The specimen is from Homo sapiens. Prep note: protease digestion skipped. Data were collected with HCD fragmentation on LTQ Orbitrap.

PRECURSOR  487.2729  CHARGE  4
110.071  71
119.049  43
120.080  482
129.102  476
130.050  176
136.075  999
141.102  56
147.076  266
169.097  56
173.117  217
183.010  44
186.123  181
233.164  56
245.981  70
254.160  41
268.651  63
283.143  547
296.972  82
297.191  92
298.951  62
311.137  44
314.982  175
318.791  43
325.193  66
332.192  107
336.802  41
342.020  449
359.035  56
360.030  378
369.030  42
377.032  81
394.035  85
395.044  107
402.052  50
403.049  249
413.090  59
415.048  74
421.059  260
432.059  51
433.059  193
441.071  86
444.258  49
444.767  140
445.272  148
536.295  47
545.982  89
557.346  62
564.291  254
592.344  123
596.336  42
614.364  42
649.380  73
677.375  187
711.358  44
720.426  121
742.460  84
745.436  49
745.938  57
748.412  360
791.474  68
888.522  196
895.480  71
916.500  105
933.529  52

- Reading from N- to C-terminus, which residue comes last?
  Q (glutamine).

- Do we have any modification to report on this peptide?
  No.

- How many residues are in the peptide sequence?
  16 amino acid residues.

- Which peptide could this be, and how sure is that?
  YFPRYFIAPAKFLGKQ
Probability: 0.99

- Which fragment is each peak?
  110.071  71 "unassigned"
119.049  43 "unassigned"
120.080  482 "immonium F"
129.102  476 "unassigned"
130.050  176 "y1-NH3"
136.075  999 "immonium Y"
141.102  56 "internal AP-CO"
147.076  266 "y1"
169.097  56 "internal AP"
173.117  217 "unassigned"
183.010  44 "unassigned"
186.123  181 "internal GK"
233.164  56 "unassigned"
245.981  70 "unassigned"
254.160  41 "internal PR"
268.651  63 "unassigned"
283.143  547 "a2"
296.972  82 "unassigned"
297.191  92 "internal PAK"
298.951  62 "unassigned"
311.137  44 "b2"
314.982  175 "unassigned"
318.791  43 "unassigned"
325.193  66 "unassigned"
332.192  107 "y3"
336.802  41 "unassigned"
342.020  449 "unassigned"
359.035  56 "unassigned"
360.030  378 "unassigned"
369.030  42 "unassigned"
377.032  81 "unassigned"
394.035  85 "unassigned"
395.044  107 "unassigned"
402.052  50 "unassigned"
403.049  249 "unassigned"
413.090  59 "unassigned"
415.048  74 "unassigned"
421.059  260 "unassigned"
432.059  51 "unassigned"
433.059  193 "unassigned"
441.071  86 "unassigned"
444.258  49 "internal PAKF"
444.767  140 "y8++"
445.272  148 "y4"
536.295  47 "a4"
545.982  89 "y14+++"
557.346  62 "internal PAKFL"
564.291  254 "b4"
592.344  123 "y5"
596.336  42 "unassigned"
614.364  42 "internal PAKFLG"
649.380  73 "unassigned"
677.375  187 "internal PRYFI"
711.358  44 "unassigned"
720.426  121 "unassigned"
742.460  84 "unassigned"
745.436  49 "unassigned"
745.938  57 "unassigned"
748.412  360 "internal PRYFIA"
791.474  68 "y7"
888.522  196 "y8"
895.480  71 "unassigned"
916.500  105 "unassigned"
933.529  52 "unassigned"